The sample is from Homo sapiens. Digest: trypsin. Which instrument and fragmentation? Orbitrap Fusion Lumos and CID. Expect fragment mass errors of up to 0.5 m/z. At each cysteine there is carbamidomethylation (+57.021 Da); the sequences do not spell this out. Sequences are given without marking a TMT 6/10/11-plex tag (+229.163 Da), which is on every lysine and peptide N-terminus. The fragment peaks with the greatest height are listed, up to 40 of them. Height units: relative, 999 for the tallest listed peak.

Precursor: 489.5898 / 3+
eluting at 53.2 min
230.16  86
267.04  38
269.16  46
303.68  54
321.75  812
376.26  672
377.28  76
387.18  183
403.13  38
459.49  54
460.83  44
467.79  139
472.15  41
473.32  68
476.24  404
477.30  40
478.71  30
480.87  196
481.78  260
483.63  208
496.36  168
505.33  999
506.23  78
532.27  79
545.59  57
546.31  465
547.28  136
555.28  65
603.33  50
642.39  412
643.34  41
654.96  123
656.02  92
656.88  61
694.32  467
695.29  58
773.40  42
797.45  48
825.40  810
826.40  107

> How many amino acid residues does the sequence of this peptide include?
Length: 8 residues.

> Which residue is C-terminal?
That is lysine (K).

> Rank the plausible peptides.
MDAFMHEK
Confidence in the match: 99%

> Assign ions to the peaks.
y3(2+) 321.75, y1 376.26, y1 isotope 377.28, y4(2+) 387.18, y5(2+) 460.83, b2 476.24, b2 isotope 477.30, b6(2+) 481.78, p-H2O(3+) 483.63, y6(2+) 496.36, y2 505.33, y2 isotope 506.23, b7(2+) 546.31, y3 642.39, y3 isotope 643.34, b4 694.32, b4 isotope 695.29, y4 773.40, b5 825.40, b5 isotope 826.40

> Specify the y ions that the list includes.
y1, y2, y3, y4, y5 and y6.

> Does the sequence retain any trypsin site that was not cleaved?
Zero.

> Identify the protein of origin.
Deoxyhypusine synthase (DHPS, P49366), residues 359 to 366.

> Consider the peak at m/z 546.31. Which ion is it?
Identity of m/z 546.31: b7(2+) - the first 7 residues (MDAFMHE), charge 2+.